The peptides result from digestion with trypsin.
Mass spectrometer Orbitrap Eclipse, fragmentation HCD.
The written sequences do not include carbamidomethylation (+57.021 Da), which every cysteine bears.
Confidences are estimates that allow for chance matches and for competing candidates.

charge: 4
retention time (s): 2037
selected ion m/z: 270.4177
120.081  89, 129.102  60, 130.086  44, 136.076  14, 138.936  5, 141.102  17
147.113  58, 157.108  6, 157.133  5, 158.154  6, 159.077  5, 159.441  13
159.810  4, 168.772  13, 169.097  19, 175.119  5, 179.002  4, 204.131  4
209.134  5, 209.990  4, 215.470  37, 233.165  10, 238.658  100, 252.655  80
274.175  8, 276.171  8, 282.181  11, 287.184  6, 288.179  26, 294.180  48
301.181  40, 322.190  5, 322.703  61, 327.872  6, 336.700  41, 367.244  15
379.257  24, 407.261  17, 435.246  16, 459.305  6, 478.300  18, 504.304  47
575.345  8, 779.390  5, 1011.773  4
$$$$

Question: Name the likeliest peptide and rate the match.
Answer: PLRHPALFK [very high, 99%]

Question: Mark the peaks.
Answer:
y1: 147.113
y2: 294.180
y3: 407.261
y4: 478.300
y5²⁺: 288.179
y8³⁺: 327.872
b3: 367.244
b4: 504.304
b4²⁺: 252.655
b4³⁺: 168.772
b5²⁺: 301.181
b6²⁺: 336.700
y1-H2O: 129.102
y1-NH3: 130.086
y2-H2O: 276.171
b3-H2O²⁺: 175.119
internal PA-CO: 141.102
internal PA: 169.097
internal PAL: 282.181
imm F: 120.081

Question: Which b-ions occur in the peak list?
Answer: b3, b4, b5 and b6.